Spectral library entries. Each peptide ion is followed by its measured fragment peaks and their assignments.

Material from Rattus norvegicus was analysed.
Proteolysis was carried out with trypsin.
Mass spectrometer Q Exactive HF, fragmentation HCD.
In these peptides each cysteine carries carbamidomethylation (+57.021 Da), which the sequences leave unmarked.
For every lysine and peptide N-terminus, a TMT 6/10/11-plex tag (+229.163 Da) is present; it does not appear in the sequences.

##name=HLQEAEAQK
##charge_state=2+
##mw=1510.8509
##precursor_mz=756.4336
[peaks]
107.967;1522,
217.486;10000,
230.171;7767 "intact tag",
304.307;1622,
339.235;1144 "a1",
344.243;1137,
367.230;5333 "b1",
376.277;2600 "y1",
409.399;1122,
480.317;3026 "b2",
504.341;1697 "y2",
575.373;1421 "y3",
608.375;1732 "b3",
704.419;1309 "y4",
723.894;1584,
724.910;1016,
725.401;1619,
737.417;1535 "b4",
775.462;1931 "y5",
937.489;1385 "b6",
1032.560;3353 "y7",
1145.642;2590 "y8",
1282.710;1712,
1353.707;2002,
1354.740;4361,
1356.735;2827
Assignment confidence: 0.99

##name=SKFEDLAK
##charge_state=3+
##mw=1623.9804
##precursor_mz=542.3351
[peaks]
101.071;502,
110.071;944,
120.081;2670 "imm F",
175.157;584,
177.103;517,
216.653;815,
216.672;1220,
216.690;1107,
216.708;651,
216.936;2325,
216.968;1760,
216.991;508,
230.171;5874 "intact tag",
248.183;492,
263.069;528,
304.307;604,
315.191;456,
315.261;747,
316.193;536,
317.203;737 "b1",
337.736;627 "b2^2",
343.256;2765,
376.276;4969 "y1",
411.272;585 "b3^2",
447.314;1888 "y2",
457.332;589,
461.786;719,
475.791;1375 "b4^2",
484.804;484,
487.309;1630,
490.317;1137,
492.334;460,
497.308;502,
504.334;3101,
533.303;8212 "b5^2",
536.331;692 "precursor-18^3",
560.398;5118 "y3",
568.366;1465,
589.848;1141 "b6^2",
621.346;585,
625.363;1328 "b7^2",
634.375;674 "internal KFE",
651.402;1166,
654.905;786 "y7^2",
675.425;1190 "y4",
683.395;2685,
698.413;1641,
708.426;1069,
725.427;756,
726.924;1001,
733.934;3618,
734.436;10000,
735.811;564,
795.454;1069,
804.464;553 "y5",
908.484;522,
909.489;685,
910.487;1086,
925.541;1014,
927.544;725,
951.534;482 "y6",
1066.603;540,
1310.729;1450,
1314.757;588
Assignment confidence: 0.99

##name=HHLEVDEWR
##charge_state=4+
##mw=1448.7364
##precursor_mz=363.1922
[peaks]
102.056;1044 "imm E",
110.063;237,
110.072;10000 "imm H",
110.081;297,
111.056;726,
116.071;324,
120.081;4087,
158.093;198 "y1-17",
159.092;745 "imm W",
172.590;694 "y2-17^2",
175.119;2025 "y1",
183.113;225,
229.168;215,
230.171;3159 "intact tag",
238.651;282,
243.136;260,
247.112;3003,
248.184;332,
251.151;246,
252.648;912 "b2^2",
253.176;194,
261.174;256,
270.179;2993,
284.176;1097,
295.193;587,
298.192;242,
301.244;342,
304.319;345,
309.191;722 "b3^2",
315.261;414,
329.239;1465,
330.707;570,
339.235;223 "a1",
343.253;1331,
344.173;195 "y2-17",
359.713;468,
361.199;2051 "y2",
366.227;232,
366.715;607,
367.229;2054 "b1",
373.712;1664 "b4^2",
375.274;248,
376.276;5078,
386.256;853,
402.290;272,
409.252;202,
412.277;907,
423.247;263 "b5^2",
429.301;442,
430.288;4475,
452.322;793,
466.784;311,
472.230;618 "y3-18",
476.292;228 "a2",
480.314;2351,
480.763;302 "b6^2",
490.243;518 "y3",
504.288;2274 "b2",
522.340;331,
523.345;6147,
539.349;556,
549.338;246,
567.345;1821,
691.827;253
Assignment confidence: 0.99

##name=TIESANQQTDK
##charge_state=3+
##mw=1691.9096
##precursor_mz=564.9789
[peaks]
101.071;2489 "imm Q",
110.072;10000,
120.081;2448,
132.077;771,
156.077;3269,
175.119;2089,
186.088;999 "internal AN",
216.857;2583,
217.010;877,
217.029;1110,
217.049;776,
226.083;908,
230.171;4333 "intact tag",
240.099;894,
243.109;756 "internal NQ",
248.181;3057,
274.188;751,
321.690;775,
331.214;1304 "b1",
357.205;732,
376.276;6943 "y1",
393.233;1277,
407.219;804,
415.732;878 "y5-18^2",
430.277;930,
434.227;765,
434.726;850,
444.303;1954 "b2",
450.253;916,
491.303;4651 "y2",
532.794;1222,
537.615;919,
537.949;1130,
542.283;936,
543.292;3989,
559.308;859 "precursor-17^3",
563.341;965,
573.346;4014 "b3",
592.351;8223 "y3",
599.800;870,
622.306;809,
642.373;2122 "b4-18",
660.379;5576 "b4",
661.390;1326,
673.365;1138,
674.364;1144,
677.383;2927,
679.310;1212,
680.337;740,
685.382;844,
702.382;939,
703.405;2085,
713.397;1192 "b5-18",
720.411;2280 "y4",
730.386;4551,
731.403;8599,
760.417;1731,
824.413;878,
831.444;783 "y5-17",
845.458;2698 "b6",
867.440;760,
868.436;1220,
973.502;1547,
974.488;1066
Assignment confidence: 0.99

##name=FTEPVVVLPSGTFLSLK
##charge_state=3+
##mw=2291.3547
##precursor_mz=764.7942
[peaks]
107.967;785,
120.081;1585 "imm F",
136.076;703,
183.150;1624 "internal LP-28",
201.087;782,
211.145;1465 "internal LP",
230.171;2525 "intact tag",
270.146;667,
273.177;565,
296.160;734,
304.286;834,
304.326;528,
314.173;1371,
325.150;1591,
343.162;914 "internal PSGT",
343.257;583,
352.695;1019,
376.276;7572 "y1",
383.193;6052,
401.203;1720,
402.227;1065,
439.181;509,
451.763;2526,
472.215;508,
473.798;713,
489.361;3322 "y2",
496.276;4047,
501.295;961,
514.287;785,
523.346;2137,
552.267;692,
576.393;5302 "y3",
585.321;943,
589.852;1575 "y9^2",
602.354;4010,
603.320;899,
607.328;2584 "b3",
620.399;587,
636.424;514,
665.348;718,
689.479;3232 "y4",
701.442;1876,
707.396;555,
707.900;4256,
737.419;1821,
749.443;1136,
750.463;1843,
766.395;1759,
803.452;5996 "b5",
836.541;1290 "y5",
901.525;548,
902.521;8655 "b6",
937.577;812,
945.592;858,
946.594;10000,
994.596;903,
1001.588;5489 "b7",
1017.636;2822,
1081.637;946 "y8",
1114.673;4446 "b8",
1160.682;1417 "y9-18",
1178.700;7198 "y9",
1317.742;2094,
1318.727;675
Assignment confidence: 0.99